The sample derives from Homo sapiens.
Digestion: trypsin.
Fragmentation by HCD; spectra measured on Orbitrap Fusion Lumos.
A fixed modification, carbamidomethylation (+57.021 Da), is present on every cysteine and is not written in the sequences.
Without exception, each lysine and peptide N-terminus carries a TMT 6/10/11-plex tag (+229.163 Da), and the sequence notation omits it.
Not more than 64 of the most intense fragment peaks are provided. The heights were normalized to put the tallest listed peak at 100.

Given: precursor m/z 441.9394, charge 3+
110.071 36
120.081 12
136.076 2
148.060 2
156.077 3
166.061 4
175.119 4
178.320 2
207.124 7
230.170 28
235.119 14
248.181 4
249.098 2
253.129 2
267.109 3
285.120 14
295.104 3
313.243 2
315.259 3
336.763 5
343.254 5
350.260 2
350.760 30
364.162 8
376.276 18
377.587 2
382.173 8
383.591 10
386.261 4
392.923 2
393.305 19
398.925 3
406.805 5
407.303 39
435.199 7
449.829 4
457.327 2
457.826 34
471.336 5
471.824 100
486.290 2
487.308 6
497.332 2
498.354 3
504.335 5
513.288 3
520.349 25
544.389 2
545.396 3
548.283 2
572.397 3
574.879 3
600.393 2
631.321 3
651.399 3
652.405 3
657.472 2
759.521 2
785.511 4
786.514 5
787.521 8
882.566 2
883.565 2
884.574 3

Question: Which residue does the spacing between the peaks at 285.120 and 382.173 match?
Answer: The distance between the peaks is 97.053, which fits the residue mass of proline (P), 97.053.

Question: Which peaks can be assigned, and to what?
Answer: 110.071 imm H; 148.060 y1+; 207.124 internal-PH-CO; 230.170 whole tag; 235.119 internal-PH; 267.109 y2-H2O+; 285.120 y2+; 315.259 a1+; 343.254 b1+; 350.760 b2++; 364.162 y3-H2O+; 382.173 y3+; 407.303 b3++; 471.824 b4++; 520.349 b5++; 600.393 internal-KLE

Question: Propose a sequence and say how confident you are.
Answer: LKLEPHE - 95%